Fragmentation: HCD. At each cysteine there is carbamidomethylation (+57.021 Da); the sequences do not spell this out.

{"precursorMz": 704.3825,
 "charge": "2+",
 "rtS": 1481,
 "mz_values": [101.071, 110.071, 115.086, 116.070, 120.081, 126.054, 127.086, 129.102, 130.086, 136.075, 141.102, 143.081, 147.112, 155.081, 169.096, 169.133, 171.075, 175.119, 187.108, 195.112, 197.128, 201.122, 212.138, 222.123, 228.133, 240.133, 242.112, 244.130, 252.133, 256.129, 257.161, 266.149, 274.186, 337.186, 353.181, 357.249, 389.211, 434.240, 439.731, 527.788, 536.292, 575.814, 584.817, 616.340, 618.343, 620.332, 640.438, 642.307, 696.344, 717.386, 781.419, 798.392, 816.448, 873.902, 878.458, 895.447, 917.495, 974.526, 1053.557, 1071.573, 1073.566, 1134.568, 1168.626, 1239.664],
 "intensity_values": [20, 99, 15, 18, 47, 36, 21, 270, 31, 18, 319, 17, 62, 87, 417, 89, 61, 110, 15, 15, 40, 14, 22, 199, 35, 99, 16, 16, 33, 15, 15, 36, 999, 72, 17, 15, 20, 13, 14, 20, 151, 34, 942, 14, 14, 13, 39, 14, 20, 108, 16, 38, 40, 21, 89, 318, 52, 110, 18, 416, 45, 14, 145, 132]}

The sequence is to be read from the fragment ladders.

The precursor, m/z 704.3825 with charge state 2+, has neutral mass 1406.750 Da.

y ladder, starting at 19.018 for water plus a proton, read from the C-terminus:
y1 175.119: +156.101 = R
y2 274.186: +99.067 = V
y3 389.211: +115.025 = D
y5 616.340: +227.129 = possibly A + R, or L/I + N, or Q + V
y6 717.386: +101.046 = T
y7 816.448: +99.062 = V
y8 917.495: +101.047 = T
y9 974.526: +57.031 = G
y10 1071.573: +97.047 = P
y11 1168.626: +97.053 = P
y12 1239.664: +71.038 = A
Last y ion to whole peptide (MH+): 168.09 = possibly A + P

b series read N-terminus first; origin at a proton (1.007):
b2 169.096: +168.089 = possibly A + P
b3 240.133: +71.037 = A
b4 337.186: +97.053 = P
b5 434.240: +97.054 = P
b? 1134.568: +700.328 = a gap of unknown composition
The whole peptide (MH+ - H2O) lies 255.18 above the last b ion, matching possibly R + V

What the steps support is (168.089 Da)APPGTVT(227.129 Da)DVR; they leave the rest open.

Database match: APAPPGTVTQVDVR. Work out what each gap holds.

AP weighs 168.090, for the gap of 168.089.
QV weighs 227.127, for the gap of 227.129.
Total: 1406.752 Da calculated, 1406.750 Da from the precursor.

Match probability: 99%
Identified fragments:
- 101.071: immonium Q
- 127.086: PG-CO internal
- 141.102: a2
- 155.081: PG internal
- 169.096: b2
- 175.119: y1
- 195.112: PP internal
- 201.122: TV internal
- 212.138: a3
- 222.123: b3-H2O
- 228.133: QV internal
- 240.133: b3
- 252.133: PPG internal
- 256.129: PGT internal
- 257.161: y2-NH3
- 266.149: PAP internal
- 274.186: y2
- 337.186: b4
- 353.181: PPGT internal
- 389.211: y3
- 434.240: b5
- 536.292: y10(2+)
- 575.814: y11-H2O(2+)
- 584.817: y11(2+)
- 616.340: y5
- 620.332: y12(2+)
- 717.386: y6
- 816.448: y7
- 917.495: y8
- 974.526: y9
- 1053.557: y10-H2O
- 1071.573: y10
- 1134.568: b12
- 1168.626: y11
- 1239.664: y12